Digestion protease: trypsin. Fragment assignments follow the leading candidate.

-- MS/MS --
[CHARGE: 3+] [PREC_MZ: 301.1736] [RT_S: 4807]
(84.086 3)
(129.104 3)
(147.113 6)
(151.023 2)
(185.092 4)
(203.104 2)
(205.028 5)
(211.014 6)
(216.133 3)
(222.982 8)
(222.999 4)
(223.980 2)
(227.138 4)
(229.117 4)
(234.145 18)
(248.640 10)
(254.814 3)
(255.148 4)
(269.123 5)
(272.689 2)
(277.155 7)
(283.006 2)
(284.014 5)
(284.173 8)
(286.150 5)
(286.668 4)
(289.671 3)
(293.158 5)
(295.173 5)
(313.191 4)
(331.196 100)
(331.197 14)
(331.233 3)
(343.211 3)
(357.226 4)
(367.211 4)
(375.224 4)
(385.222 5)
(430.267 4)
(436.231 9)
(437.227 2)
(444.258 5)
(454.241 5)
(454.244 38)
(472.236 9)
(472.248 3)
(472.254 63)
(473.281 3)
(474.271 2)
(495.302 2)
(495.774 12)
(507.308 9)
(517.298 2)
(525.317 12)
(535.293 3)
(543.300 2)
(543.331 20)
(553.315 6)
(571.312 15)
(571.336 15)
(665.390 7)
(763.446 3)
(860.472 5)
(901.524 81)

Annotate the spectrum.
- y1 +K, 147.113
- y2 +S, 234.145
- y3 +P, 331.197
- y4 +V, 430.267
- y5 +S, 517.298
- b2 +ER, 286.150
- b3 +V, 385.222
- b4 +S, 472.254
- b5 +V, 571.312
- y1-H2O, 129.104
- y2-H2O, 216.133
- y3-H2O, 313.191
- b2-NH3, 269.123
- b3-H2O, 367.211
- b4-H2O, 454.241
- b5-H2O, 553.315
- b5-H2O++, 277.155
- a3, 357.226
- a4, 444.258
- precursor-H2O+++, 295.173
- internal RVS, 343.211

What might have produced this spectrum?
{"ERVSVPSK": "99%"}